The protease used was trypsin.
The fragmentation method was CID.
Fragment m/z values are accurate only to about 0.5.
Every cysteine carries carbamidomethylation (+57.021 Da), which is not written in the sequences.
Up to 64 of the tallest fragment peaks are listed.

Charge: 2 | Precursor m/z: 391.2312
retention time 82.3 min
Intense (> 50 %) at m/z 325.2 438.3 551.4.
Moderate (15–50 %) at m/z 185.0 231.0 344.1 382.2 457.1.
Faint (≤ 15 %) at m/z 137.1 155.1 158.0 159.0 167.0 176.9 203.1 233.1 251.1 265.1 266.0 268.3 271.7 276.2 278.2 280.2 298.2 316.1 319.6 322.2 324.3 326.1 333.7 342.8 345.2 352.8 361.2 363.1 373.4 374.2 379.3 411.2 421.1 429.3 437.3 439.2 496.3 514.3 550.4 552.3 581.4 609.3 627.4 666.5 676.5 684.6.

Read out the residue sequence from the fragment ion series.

The precursor ion (m/z 391.2312, charge 2+) has a neutral mass of 780.448 Da.

y series, reading in from the C-terminus, initial value water plus a proton (19.018):
y? 155.1: +136.1 = unidentified residues
y? 268.3: +113.2 = L/I
y? 325.2: +56.9 = G
y? 438.3: +113.1 = L/I
y? 551.4: +113.1 = L/I
y? 666.5: +115.1 = D
Last y ion to whole peptide (MH+): 115.0 = D

The b ladder begins at 1.007 (a proton) and is read from the N-terminus:
b2 231.0: +230.0 = a gap, perhaps D + D, or E + T, or M + V
b3 344.1: +113.1 = L/I
b4 457.1: +113.0 = L/I
b5 514.3: +57.2 = G
b6 627.4: +113.1 = L/I
How far from the last b ion to MH+ minus water? 136.0 = unidentified residues

Result: DDLLGL<136.1>, incomplete where a mass is shown. Mass does not tell L from I, so L stands for either.

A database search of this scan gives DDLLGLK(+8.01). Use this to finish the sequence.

K(+8.01) accounts for the 136.1 gap (calc. 136.109).
Its calculated mass is 780.447 Da, and the precursor gives 780.448.

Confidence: secure, 99%
Ion assignments: y1-H2O at 137.1, y1 at 155.1, a2 at 203.1, b2 at 231.0, y2-NH3 at 251.1, y2 at 268.3, y5²⁺ at 276.2, a3 at 316.1, y3 at 325.2, y6²⁺ at 333.7, b3 at 344.1, precursor-H2O²⁺ at 382.2, a4 at 429.3, y4 at 438.3, b4 at 457.1, b5-H2O at 496.3, b5 at 514.3, y5 at 551.4, y5 13C at 552.3, b6-H2O at 609.3, b6 at 627.4, y6 at 666.5